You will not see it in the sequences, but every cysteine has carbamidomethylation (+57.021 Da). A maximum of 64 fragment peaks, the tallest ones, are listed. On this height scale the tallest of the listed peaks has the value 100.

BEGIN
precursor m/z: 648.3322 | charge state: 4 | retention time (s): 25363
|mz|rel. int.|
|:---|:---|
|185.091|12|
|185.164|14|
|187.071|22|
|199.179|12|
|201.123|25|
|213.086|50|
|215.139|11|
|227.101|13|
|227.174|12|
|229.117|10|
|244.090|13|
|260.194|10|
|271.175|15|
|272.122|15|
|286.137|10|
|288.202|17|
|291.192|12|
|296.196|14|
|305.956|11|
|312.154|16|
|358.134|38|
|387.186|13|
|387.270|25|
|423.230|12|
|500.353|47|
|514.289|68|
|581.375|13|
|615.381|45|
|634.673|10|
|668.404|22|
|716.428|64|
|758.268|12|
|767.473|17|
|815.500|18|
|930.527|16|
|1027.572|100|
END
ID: DAGNPEFSIFVGDLTPDVTDLVLR (strong)
Formula: C116H180N28O39
Calculated monoisotopic mass: 2589.2962 Da
Explained intensity: 79%
Bond coverage: 11 of 23
Protein match: tRNA selenocysteine-associated protein 1 (TRIADDRAFT_57967, B3S287)
Order not fixed by the main ion series: D1-A2, P5-T15, L23-R24
Fragment ions: y9 at 1027.57, y9²⁺ at 514.29, y6 at 716.43, internal-PD at 213.09, y4 at 500.35, y5 at 615.38, b4 at 358.13, internal-SI at 201.12, y3 at 387.27, b2 at 187.07, y7 at 815.50, y2 at 288.20, y8 at 930.53, internal-PDV at 312.15, y2-NH3 at 271.18, internal-VGD at 272.12, internal-GDLT at 387.19, internal-PE at 227.10, b3 at 244.09, internal-PD-CO at 185.09, internal-LT at 215.14, internal-DL at 229.12, internal-GDL at 286.14

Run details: Sample source (organism): Trichoplax sp. H2. Experimental condition: material: whole animals. Enzyme: trypsin. The fragmentation method was HCD, and the measurements were made on Q Exactive.